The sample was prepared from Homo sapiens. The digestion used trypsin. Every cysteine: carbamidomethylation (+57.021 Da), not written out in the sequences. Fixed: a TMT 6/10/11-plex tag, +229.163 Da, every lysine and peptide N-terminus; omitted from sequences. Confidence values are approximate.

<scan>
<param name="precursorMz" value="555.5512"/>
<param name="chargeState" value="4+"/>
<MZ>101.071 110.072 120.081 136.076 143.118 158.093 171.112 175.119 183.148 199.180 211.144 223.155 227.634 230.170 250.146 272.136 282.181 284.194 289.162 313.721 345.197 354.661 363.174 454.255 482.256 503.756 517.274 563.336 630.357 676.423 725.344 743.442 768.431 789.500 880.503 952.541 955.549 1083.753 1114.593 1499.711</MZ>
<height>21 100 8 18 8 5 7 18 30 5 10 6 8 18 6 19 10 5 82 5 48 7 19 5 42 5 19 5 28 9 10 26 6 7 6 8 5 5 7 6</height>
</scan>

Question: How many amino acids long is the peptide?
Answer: Residue count: 17.

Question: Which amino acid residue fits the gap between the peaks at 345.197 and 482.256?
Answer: Gap 137.059: histidine (H), residue mass 137.059.

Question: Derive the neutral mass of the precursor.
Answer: With 1.00728 as the proton mass, (m/z − 1.00728) × 4 = 2218.176 Da.

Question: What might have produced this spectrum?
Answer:
  N[Deamidated]HQDPLAVAYHLIIDNR (confident, 99%)

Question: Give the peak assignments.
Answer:
ion	m/z
Q immonium	101.071
H immonium	110.072
Y immonium	136.076
internal AV-CO	143.118
y1-NH3+	158.093
internal AV	171.112
y1+	175.119
internal PL-CO	183.148
internal PL	211.144
whole tag	230.170
y2-NH3+	272.136
internal PLA	282.181
y2+	289.162
b1+	345.197
b4-NH3++	354.661
b4++	363.174
b2+	482.256
b7++	503.756
y4+	517.274
y5+	630.357
b4+	725.344
y6+	743.442
y7+	880.503
y9+	1114.593